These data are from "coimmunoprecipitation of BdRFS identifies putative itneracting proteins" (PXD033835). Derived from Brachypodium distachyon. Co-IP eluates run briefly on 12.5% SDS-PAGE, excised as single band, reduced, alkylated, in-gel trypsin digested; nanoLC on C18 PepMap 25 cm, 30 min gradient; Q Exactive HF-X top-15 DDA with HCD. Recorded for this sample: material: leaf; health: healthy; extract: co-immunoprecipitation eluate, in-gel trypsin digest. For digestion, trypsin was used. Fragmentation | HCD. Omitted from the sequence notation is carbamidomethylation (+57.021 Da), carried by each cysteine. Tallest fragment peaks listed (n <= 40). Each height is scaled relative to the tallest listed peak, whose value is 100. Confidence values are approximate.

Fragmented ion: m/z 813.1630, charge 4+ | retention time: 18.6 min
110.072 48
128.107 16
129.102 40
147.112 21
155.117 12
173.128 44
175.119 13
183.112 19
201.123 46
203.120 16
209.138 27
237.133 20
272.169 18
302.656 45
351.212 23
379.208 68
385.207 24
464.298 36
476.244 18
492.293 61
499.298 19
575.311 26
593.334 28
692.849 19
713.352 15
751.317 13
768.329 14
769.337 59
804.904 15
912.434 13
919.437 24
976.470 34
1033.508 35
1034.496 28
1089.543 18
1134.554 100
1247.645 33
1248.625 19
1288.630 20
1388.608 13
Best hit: VTTTIGFGSPNKANSYSVHGAALGTNEVEATR
Assignment confidence: 90%
Theoretical neutral mass: 3248.6062 Da
Error: +5.1 ppm
Explained intensity: 30%
Bond coverage: 9 of 31
Organism: Brachypodium distachyon
Neutral mass: 3248.623 Da
Order not fixed by the main ion series: V1-T2, T3-V18, G20-A22, T25-E27, E29-T31
Explained peaks: 110.072 immonium H; 173.128 a2+; 175.119 y1+; 183.112 b2-H2O+; 201.123 b2+; 385.207 b4-H2O+; 476.244 y4+; 575.311 y5+; 713.352 y14++; 919.437 y8+; 976.470 y9+; 1089.543 y10+; 1288.630 y13+